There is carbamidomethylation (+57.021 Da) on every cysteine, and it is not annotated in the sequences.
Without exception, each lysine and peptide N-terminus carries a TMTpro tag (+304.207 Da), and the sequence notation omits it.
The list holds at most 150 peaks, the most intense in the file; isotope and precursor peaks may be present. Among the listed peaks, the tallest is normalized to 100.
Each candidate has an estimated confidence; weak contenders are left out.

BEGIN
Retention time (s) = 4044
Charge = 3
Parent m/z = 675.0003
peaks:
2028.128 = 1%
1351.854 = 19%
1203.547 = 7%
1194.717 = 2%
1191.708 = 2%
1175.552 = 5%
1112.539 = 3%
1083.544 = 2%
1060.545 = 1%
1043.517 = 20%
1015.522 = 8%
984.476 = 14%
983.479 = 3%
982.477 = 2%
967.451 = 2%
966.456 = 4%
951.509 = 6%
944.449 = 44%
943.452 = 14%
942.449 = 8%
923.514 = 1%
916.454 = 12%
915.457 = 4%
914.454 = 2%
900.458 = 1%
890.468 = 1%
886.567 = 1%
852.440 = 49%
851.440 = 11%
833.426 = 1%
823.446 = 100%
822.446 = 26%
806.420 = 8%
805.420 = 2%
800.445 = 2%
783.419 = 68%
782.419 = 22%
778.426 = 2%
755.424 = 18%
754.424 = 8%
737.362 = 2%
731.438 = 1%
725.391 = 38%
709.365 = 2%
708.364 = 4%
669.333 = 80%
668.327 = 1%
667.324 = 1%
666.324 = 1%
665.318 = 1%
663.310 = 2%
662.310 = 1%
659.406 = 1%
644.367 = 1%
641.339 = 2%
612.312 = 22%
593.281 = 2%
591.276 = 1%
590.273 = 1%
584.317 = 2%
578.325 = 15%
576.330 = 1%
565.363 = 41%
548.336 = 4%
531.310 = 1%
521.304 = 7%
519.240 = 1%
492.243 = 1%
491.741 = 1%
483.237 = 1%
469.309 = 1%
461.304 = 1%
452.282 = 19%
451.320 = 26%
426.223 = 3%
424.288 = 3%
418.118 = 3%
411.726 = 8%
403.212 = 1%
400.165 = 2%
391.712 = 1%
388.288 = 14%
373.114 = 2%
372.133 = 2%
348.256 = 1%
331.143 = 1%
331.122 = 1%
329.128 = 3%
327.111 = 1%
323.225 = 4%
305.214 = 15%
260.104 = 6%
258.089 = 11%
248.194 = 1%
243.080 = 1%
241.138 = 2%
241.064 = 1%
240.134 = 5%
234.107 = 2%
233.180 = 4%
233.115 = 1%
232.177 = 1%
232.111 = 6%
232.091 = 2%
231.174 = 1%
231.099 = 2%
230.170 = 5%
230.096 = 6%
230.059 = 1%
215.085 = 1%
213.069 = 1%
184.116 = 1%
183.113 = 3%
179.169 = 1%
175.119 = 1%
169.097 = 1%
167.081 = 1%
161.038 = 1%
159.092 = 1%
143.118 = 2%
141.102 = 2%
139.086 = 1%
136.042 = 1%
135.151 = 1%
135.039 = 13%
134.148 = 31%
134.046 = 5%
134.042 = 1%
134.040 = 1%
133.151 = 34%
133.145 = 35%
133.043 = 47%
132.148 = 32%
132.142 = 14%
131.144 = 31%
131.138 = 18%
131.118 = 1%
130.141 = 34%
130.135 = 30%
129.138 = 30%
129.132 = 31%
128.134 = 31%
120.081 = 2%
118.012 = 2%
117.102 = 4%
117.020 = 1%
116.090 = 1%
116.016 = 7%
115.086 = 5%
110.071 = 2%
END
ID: FCGLCVCPCNK, almost certain
Mods: only the fixed ones; Monoisotopic mass: 2021.9805 Da; Intensity explained: 54%; Bonds covered: 10 of 10; From protein: Synaptosomal-associated protein 25 (Snap25, P60881); Species: Rattus norvegicus; Observed mass: 2021.979 Da; Order taken from the database: none
Marked peaks: 669.33 (b3); 133.04 (C(cam) immonium); 565.36 (y2); 725.39 (y3); 133.15 (reporter ion); 133.15 (reporter ion); 130.14 (reporter ion); 132.15 (reporter ion); 128.13 (reporter ion); 129.13 (reporter ion); 134.15 (reporter ion); 131.14 (reporter ion); 130.14 (reporter ion); 129.14 (reporter ion); 451.32 (y1); 822.45 (y4); 782.42 (b4); 612.31 (b2); 452.28 (b1); 131.14 (reporter ion); 305.21 (cleaved tag); 132.14 (reporter ion); 754.42 (a4); 942.45 (b5); 411.73 (y4(2+)); 708.36 (y3-NH3); 548.34 (y2-NH3); 424.29 (a1); 418.12 (internal CPC); 584.32 (a2); 914.45 (a5); 372.13 (internal PCN); 805.42 (y4-NH3); 709.37 (y3-NH3 M+1); 120.08 (F immonium); 982.48 (y5); 641.34 (a3); 403.21 (y4-NH3(2+)); 491.74 (y5(2+)); 331.14 (internal CGL); 135.15 (reporter ion)

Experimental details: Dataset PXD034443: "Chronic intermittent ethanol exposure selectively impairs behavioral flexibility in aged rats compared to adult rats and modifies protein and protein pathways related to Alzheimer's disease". organism=Rattus norvegicus. Experimental condition: material: hippocampus; time: aged (70 weeks old at start); tmt mix: ethanol gavage and water gavage rats; fraction: 5. Protein digestion was performed with trypsin. The spectra were recorded on Q Exactive HF.